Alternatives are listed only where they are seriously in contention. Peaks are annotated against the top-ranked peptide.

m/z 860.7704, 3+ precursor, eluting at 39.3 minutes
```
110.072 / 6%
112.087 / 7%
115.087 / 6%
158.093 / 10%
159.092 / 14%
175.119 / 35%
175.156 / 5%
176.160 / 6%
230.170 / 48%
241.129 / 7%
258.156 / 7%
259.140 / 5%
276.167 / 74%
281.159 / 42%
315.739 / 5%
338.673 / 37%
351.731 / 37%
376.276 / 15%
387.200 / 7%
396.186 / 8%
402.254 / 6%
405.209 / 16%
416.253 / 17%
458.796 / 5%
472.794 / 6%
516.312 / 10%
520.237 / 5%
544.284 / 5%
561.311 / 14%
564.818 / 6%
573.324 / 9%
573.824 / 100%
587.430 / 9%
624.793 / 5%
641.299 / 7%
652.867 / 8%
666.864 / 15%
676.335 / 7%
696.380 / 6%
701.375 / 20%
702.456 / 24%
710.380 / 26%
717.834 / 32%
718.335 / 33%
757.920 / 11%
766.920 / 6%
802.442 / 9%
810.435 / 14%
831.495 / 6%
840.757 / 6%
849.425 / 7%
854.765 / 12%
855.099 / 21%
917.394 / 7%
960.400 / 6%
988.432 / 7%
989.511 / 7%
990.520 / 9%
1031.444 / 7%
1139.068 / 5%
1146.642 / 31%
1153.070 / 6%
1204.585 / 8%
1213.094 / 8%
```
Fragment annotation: 175.12 -> y1, 276.17 -> y2, 405.21 -> y3, 561.31 -> y4, 281.16 -> y4++, 676.34 -> y5, 338.67 -> y5++, 396.19 -> y6++, 624.79 -> y11++, 717.83 -> y12++, 587.43 -> b1, 702.46 -> b2, 351.73 -> b2++, 831.50 -> b3, 416.25 -> b3++, 472.79 -> b4++, 516.31 -> b5++, 1146.64 -> b6, 573.82 -> b6++, 666.86 -> b7++, 710.38 -> b8++, 766.92 -> b9++, 802.44 -> b10++, 1153.07 -> b16++, 158.09 -> y1-NH3, 258.16 -> y2-H2O, 259.14 -> y2-NH3, 387.20 -> y3-H2O, 544.28 -> y4-NH3, 960.40 -> y8-NH3, 1031.44 -> y9-NH3, 988.43 -> y17-H2O++, 564.82 -> b6-H2O++, 701.38 -> b8-H2O++, 757.92 -> b9-H2O++, 854.77 -> precursor-H2O+++, 855.10 -> precursor-NH3+++, 112.09 -> immonium R-NH3, 159.09 -> immonium W, 230.17 -> intact tag, 718.34 -> y12++ M+1
Peptide call: [TMT6plex]-K[TMT6plex]DELSDWSLAGEDDRETR
How sure: very strong
Alternative assignments: none
Formula: C103[13C]8H176N28[15N]2O40
Precursor mass error: +0.9 ppm
Intensity explained: 83%
Protein match: RNA-binding protein FXR1 (Fxr1, Q61584)
Organism: Mus musculus

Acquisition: The specimen is from Mus musculus. Recorded for this sample: strain: C57BL/6 background; material: tibialis anterior muscle; health: mixed: healthy and Duchenne muscular dystrophy models; time: 80 weeks of age; multiplexed genotypes: wild type, mdx, mdx52 (3 mice each); fraction: IEF fraction 23. For digestion, trypsin was used. Which instrument and fragmentation? Q Exactive and HCD.